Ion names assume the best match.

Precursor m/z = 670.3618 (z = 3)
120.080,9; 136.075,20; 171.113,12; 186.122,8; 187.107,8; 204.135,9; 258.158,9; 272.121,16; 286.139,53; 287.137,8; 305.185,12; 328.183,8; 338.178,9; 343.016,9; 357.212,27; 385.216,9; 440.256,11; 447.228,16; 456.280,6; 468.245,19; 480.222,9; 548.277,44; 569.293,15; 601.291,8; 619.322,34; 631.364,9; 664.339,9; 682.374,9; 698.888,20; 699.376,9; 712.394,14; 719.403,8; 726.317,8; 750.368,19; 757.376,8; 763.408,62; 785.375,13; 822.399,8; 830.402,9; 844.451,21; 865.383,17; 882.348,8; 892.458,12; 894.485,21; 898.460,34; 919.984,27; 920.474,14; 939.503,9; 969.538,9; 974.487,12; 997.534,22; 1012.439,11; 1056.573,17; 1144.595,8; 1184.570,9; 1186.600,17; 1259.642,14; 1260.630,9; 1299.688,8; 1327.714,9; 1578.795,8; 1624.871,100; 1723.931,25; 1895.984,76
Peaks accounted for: y2 at 204.135, y3 at 305.185, y4 at 468.245, y5 at 569.293, y6 at 682.374, y9 at 939.503, y13++ at 698.888, y14++ at 763.408, y15 at 1624.871, y16 at 1723.931, y17++ at 919.984, y18 at 1895.984, b2 at 171.113, b3 at 286.139, b13 at 1327.714, y2-NH3 at 187.107, Imm-F at 120.080, Imm-Y at 136.075
Sequence: LGDVVEFRGPSGLLTYTGK (confident, 99%)
Modifications: none
Error: +0.3 ppm
Matched intensity: 45%
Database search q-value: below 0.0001
Observed mass: 2008.064 Da
Stretches of unproven order: F7-P10, S11-L13, G18-K19

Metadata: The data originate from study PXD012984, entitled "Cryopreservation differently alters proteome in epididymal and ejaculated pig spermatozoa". The sample was sourced from Sus scrofa domesticus. Sample conditions: material: spermatozoa. Digest: trypsin. MS/MS acquired on TripleTOF 5600.